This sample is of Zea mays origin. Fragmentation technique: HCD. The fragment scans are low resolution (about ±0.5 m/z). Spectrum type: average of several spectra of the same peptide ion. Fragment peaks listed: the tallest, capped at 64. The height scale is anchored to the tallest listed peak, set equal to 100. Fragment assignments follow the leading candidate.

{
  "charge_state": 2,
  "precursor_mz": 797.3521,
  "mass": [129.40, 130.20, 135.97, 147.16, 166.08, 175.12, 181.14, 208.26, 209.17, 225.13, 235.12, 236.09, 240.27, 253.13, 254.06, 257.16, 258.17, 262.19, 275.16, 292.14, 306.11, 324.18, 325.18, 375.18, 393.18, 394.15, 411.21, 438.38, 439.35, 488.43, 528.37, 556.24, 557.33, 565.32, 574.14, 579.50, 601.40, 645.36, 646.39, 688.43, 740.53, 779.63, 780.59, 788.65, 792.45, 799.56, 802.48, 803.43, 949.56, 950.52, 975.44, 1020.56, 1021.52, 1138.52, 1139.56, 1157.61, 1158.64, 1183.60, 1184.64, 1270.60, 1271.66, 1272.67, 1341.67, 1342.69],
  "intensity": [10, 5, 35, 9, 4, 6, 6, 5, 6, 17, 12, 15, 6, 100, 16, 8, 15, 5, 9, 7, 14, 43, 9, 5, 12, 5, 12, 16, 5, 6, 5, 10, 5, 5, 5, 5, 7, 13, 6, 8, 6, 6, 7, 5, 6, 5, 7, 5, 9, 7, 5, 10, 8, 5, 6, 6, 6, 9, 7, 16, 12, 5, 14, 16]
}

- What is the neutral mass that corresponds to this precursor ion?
  1592.690 Da, the result of (m/z minus 1.00728) times 2.

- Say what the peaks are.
  147.16,y1+ +K
275.16,y2+ +Q
438.38,y3+ +Y
601.40,y4+ +Y
688.43,y5+ +S
802.48,y6+ +N
949.56,y7+ +F
1020.56,y8+ +A
1183.60,y9+ +Y
1270.60,y10+ +S
1341.67,y11+ +A
253.13,b2+ +DH
324.18,b3+ +A
411.21,b4+ +S
574.14,b5+ +Y
645.36,b6+ +A
792.45,b7+ +F
257.16,y2-H2O+
258.17,y2-NH3+
235.12,b2-H2O+
236.09,b2-NH3+
306.11,b3-H2O+
393.18,b4-H2O+
556.24,b5-H2O+
975.44,b9-H2O+
1138.52,b10-H2O+
1139.56,b10-NH3+
225.13,a2+
135.97,imm(Y)
439.35,y3+ 13C
557.33,b5-H2O+ 13C
646.39,b6+ 13C
803.43,y6+ 13C
950.52,y7+ 13C
1021.52,y8+ 13C
1184.64,y9+ 13C
1271.66,y10+ 13C

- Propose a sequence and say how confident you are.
  DHASYAFNSYYQK
Confidence: 99%